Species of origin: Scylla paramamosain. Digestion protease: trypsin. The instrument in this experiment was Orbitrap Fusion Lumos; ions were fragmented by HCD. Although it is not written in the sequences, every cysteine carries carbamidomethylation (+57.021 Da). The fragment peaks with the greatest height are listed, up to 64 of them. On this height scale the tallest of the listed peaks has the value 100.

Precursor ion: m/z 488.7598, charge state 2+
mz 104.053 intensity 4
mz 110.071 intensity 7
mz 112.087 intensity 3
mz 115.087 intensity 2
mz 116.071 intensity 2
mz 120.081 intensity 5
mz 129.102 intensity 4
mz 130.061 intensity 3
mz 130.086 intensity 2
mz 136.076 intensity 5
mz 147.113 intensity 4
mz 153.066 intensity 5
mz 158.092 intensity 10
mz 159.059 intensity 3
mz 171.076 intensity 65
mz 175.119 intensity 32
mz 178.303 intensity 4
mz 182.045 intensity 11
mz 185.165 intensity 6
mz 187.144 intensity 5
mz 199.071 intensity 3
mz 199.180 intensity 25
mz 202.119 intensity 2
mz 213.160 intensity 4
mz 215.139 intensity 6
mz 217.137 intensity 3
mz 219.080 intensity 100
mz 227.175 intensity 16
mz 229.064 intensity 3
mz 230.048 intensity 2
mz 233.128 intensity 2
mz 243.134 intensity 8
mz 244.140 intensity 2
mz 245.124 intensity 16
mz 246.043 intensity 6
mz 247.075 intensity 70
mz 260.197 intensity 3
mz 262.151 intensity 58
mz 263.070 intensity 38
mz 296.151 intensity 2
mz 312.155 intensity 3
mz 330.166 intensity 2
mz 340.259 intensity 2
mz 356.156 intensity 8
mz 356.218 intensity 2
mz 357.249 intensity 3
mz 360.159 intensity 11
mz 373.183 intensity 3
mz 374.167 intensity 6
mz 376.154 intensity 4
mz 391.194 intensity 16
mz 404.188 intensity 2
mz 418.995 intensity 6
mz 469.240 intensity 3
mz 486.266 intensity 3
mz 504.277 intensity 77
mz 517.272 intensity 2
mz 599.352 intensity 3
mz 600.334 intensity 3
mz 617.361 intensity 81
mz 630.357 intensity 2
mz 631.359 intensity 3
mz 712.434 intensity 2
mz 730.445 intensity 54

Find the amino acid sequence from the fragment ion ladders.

Charge 2+ and m/z 488.7598 put the neutral mass of the precursor at 975.505 Da.

Reading from the C-terminal end, the y series starts at water plus a proton (19.018):
y1 175.119: +156.101 = R
y2 262.151: +87.032 = S
y3 391.194: +129.043 = E
y4 504.277: +113.083 = L/I
y5 617.361: +113.084 = L/I
y6 730.445: +113.084 = L/I
Intact peptide (MH+) less the final y ion: 246.07 = a gap (could be D + M, in either order)

b series | from N-terminus | start H+ (1.007):
b2 247.075: +246.068 = a gap (could be D + M, in either order)
b3 360.159: +113.084 = L/I

These singly charged ions give only part of the sequence: <246.068>LLLESR. L stands for leucine or isoleucine, which have the same mass.

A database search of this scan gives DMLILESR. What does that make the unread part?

- DM: calculated 246.067, observed 246.068
Its calculated mass is 975.506 Da, and the precursor gives 975.505.

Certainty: near certain
Explained peaks: [(104.053, "imm M"), (112.087, "imm R-17"), (158.092, "y1-17"), (175.119, "y1"), (199.180, "int(LI-28)"), (215.139, "int(LE-28)"), (219.080, "a2"), (227.175, "int(LI)"), (229.064, "b2-18"), (243.134, "int(LE)"), (244.140, "y2-18"), (245.124, "y2-17"), (247.075, "b2"), (262.151, "y2"), (312.155, "int(LES-18)"), (330.166, "int(LES)"), (340.259, "int(LIL)"), (356.218, "int(ILE)"), (360.159, "b3"), (373.183, "y3-18"), (374.167, "y3-17"), (391.194, "y3"), (486.266, "y4-18"), (504.277, "y4"), (599.352, "y5-18"), (600.334, "y5-17"), (617.361, "y5"), (712.434, "y6-18"), (730.445, "y6")]